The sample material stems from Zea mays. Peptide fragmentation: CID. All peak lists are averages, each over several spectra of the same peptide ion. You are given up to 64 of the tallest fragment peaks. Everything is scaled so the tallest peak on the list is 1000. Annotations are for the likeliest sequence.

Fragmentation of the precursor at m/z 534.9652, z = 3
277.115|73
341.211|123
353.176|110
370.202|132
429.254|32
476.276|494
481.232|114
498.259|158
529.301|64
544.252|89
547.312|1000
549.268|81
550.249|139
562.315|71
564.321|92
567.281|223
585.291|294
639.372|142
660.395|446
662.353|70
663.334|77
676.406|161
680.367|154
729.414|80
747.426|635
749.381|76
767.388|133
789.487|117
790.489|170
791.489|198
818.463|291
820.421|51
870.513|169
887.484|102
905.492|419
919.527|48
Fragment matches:
476.276,y4
547.312,y5 +A
660.395,y6 +L
747.426,y7 +S
818.463,y8 +A
905.492,y9 +S
370.202,b3 +QQL
498.259,b4 +Q
585.291,b5 +S
729.414,y7-H2O
887.484,y9-H2O
353.176,b3-NH3
481.232,b4-NH3
567.281,b5-H2O
680.367,b6-H2O
767.388,b7-H2O
Peptide candidates:
1. QQLQSISASLASLTR	99%
PTMs: none | Molecular formula: C67H119N21O24 | Monoisotopic mass: 1601.8737 Da | Matched intensity: 70% | Order not fixed by the main ion series: Q1-L3, S12-R15